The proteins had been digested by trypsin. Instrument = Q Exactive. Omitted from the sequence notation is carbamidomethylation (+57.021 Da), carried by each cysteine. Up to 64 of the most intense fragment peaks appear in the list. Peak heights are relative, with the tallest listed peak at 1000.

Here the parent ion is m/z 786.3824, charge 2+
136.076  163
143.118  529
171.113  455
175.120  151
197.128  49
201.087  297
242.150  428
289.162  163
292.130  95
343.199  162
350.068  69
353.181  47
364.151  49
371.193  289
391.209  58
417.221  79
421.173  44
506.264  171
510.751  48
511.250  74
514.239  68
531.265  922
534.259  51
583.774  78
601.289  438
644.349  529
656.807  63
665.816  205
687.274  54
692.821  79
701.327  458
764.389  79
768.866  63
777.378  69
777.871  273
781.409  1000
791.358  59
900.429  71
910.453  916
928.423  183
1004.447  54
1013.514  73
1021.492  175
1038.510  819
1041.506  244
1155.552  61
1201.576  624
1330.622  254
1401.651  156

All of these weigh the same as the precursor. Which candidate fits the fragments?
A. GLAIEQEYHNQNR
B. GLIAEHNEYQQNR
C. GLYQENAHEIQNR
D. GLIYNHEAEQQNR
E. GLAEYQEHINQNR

E

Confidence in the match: very high
Peak identities:
| m/z | ion |
|---|---|
| 136.076 | Y immonium |
| 143.118 | a2 |
| 171.113 | b2 |
| 175.120 | y1 |
| 201.087 | internal-AE |
| 242.150 | b3 |
| 289.162 | y2 |
| 292.130 | internal-YQ |
| 343.199 | a4 |
| 353.181 | b4-H2O |
| 364.151 | internal-AEY |
| 371.193 | b4 |
| 391.209 | y6 2+ |
| 417.221 | y3 |
| 421.173 | internal-EYQ |
| 506.264 | a5 |
| 510.751 | y8-H2O 2+ |
| 511.250 | y8-NH3 2+ |
| 514.239 | y4-NH3 |
| 531.265 | y4 |
| 534.259 | b5 |
| 601.289 | y9 2+ |
| 644.349 | y5 |
| 656.807 | y10-H2O 2+ |
| 665.816 | y10 2+ |
| 692.821 | y11-NH3 2+ |
| 701.327 | y11 2+ |
| 764.389 | y6-NH3 |
| 777.378 | p-H2O 2+ |
| 777.871 | p-NH3 2+ |
| 781.409 | y6 |
| 791.358 | b7 |
| 900.429 | a8 |
| 910.453 | y7 |
| 928.423 | b8 |
| 1013.514 | a9 |
| 1021.492 | y8-NH3 |
| 1038.510 | y8 |
| 1041.506 | b9 |
| 1155.552 | b10 |
| 1201.576 | y9 |
| 1330.622 | y10 |
| 1401.651 | y11 |